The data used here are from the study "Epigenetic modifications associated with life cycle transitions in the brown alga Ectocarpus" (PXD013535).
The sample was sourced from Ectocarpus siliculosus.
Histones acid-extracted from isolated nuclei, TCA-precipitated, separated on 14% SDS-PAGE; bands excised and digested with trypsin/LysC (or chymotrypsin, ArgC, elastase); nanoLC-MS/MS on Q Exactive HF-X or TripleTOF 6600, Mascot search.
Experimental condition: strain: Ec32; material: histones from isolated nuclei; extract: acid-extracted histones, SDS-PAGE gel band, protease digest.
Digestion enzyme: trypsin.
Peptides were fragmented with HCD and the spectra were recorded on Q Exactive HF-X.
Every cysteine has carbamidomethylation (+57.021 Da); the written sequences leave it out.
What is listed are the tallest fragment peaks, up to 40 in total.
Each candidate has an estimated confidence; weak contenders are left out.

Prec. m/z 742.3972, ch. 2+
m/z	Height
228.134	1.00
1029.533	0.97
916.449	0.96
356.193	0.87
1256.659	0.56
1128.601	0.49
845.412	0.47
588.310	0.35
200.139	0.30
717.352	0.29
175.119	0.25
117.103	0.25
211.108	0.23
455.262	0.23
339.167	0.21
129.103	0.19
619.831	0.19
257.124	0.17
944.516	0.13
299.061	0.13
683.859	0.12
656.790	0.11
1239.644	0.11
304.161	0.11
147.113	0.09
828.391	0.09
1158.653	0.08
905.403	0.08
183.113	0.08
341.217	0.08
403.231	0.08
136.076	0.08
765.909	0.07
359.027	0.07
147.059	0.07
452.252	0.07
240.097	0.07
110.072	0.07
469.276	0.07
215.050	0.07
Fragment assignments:
175.119 → y1 +R
304.161 → y2 +E
403.231 → y3 +V
588.310 → y5 +GQ
717.352 → y6 +E
845.412 → y7 +Q
916.449 → y8 +A
1029.533 → y9 +L
1128.601 → y10 +V
1256.659 → y11 +Q
228.134 → b2 +VQ
356.193 → b3 +Q
455.262 → b4 +V
828.391 → y7-NH3
1239.644 → y11-NH3
619.831 → y11-H2O++
683.859 → y12-H2O++
211.108 → b2-NH3
339.167 → b3-NH3
200.139 → a2
257.124 → internal QQ
341.217 → internal QVL
469.276 → internal QQVL
Candidate sequences:
- VQQVLAQEGQVER - very strong
Mods: none; Elemental formula: C62H106N20O22; Calculated mass: 1482.7791 Da; Mass error: +0.5 ppm; Intensity explained: 83%; Bonds covered: 10 of 12; Residues the ladder does not order: V1-Q2, G9-Q10